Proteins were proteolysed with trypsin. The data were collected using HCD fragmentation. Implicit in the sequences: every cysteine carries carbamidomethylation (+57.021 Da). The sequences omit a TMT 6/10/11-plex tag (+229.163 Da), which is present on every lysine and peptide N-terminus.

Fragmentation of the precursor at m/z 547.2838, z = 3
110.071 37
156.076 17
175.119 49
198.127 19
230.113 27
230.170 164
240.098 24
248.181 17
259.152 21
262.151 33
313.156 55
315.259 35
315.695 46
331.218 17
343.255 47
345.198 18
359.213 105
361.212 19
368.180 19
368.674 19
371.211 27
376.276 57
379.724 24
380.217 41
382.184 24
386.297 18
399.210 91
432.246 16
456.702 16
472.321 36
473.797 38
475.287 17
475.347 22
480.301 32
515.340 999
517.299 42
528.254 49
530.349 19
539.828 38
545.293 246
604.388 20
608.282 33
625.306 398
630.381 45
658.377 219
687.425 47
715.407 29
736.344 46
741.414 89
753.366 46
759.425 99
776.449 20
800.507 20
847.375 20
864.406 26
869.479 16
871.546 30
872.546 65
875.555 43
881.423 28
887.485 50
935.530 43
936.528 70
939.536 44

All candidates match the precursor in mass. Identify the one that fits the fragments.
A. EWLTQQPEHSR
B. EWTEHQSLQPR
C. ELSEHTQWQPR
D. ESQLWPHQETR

EWLTQQPEHSR, listed as A. How many b and y ions match? 13 for A, 3 for B, 2 for C and 2 for D.

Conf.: 99%
Interpreted peaks: immonium H 110.071, y1 175.119, TQ internal 230.113, whole tag 230.170, y2 262.151, y5^2+ 313.156, a1 331.218, b1 359.213, y6-H2O^2+ 368.180, y6-NH3^2+ 368.674, y3-NH3 382.184, y3 399.210, a2 517.299, y4 528.254, b2 545.293, y5-NH3 608.282, y5 625.306, a3 630.381, b3 658.377, y6-NH3 736.344, b4-H2O 741.414, y6 753.366, b4 759.425, b5-H2O 869.479, y7 881.423, b5 887.485